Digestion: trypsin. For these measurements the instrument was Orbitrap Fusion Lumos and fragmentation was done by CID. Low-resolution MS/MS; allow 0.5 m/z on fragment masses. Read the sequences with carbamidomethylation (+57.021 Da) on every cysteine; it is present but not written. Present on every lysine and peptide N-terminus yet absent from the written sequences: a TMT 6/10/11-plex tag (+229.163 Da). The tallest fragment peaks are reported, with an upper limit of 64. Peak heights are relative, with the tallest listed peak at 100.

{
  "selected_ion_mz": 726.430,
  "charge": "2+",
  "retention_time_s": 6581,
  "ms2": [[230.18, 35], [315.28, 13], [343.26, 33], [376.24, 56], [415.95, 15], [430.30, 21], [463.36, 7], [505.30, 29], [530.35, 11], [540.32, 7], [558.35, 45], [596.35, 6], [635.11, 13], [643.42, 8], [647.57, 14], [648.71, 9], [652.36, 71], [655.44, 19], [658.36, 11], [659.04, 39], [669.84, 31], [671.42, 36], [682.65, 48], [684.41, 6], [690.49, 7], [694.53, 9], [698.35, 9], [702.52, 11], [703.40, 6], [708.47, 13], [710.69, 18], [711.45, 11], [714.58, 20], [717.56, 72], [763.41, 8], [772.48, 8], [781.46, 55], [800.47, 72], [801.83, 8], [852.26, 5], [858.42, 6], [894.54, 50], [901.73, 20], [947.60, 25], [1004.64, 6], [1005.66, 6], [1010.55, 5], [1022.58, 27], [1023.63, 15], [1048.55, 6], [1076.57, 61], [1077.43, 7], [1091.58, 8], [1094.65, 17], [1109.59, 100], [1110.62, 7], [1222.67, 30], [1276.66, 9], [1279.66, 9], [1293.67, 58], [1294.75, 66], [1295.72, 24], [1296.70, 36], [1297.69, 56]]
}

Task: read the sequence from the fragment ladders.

The precursor is at m/z 726.430, its charge is 2+, and its neutral mass is 1450.845 Da.

y-ion ladder, read starting at the C-terminus, from H2O plus a proton (19.018):
y1 376.24: +357.22 = K(+229.16)
y2 505.30: +129.06 = E
y3 652.36: +147.06 = F
y4 781.46: +129.10 = E
y5 894.54: +113.08 = L/I
y6 1022.58: +128.04 = Q
y7 1109.59: +87.01 = S
Delta (MH+ - last y): 342.26 = L/I with the terminal +229.16

b ions: N-terminus first, starting mass one proton (1.007):
b1 343.26: +342.25 = L/I with the terminal +229.16
b2 430.30: +87.04 = S
b3 558.35: +128.05 = Q
b4 671.42: +113.07 = L/I
b5 800.47: +129.05 = E
b6 947.60: +147.13 = F
b7 1076.57: +128.97 = E
MH+ minus water minus the last b ion: 357.27 = K(+229.16)

Matched to LSQLEFEK, 1450.844 Da calc. The ladders do not distinguish L from I.

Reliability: 99%
Interpreted peaks: 376.24 is y1, 505.30 is y2, 652.36 is y3, 781.46 is y4, 894.54 is y5, 1022.58 is y6, 1109.59 is y7, 343.26 is b1, 430.30 is b2, 558.35 is b3, 671.42 is b4, 800.47 is b5, 947.60 is b6, 1076.57 is b7, 763.41 is y4-H2O, 1004.64 is y6-H2O, 1091.58 is y7-H2O, 540.32 is b3-H2O, 315.28 is a1, 530.35 is a3, 643.42 is a4, 772.48 is a5, 1048.55 is a7, 717.56 is parent-H2O++, 1023.63 is y6 13C, 1077.43 is b7 13C, 1110.62 is y7 13C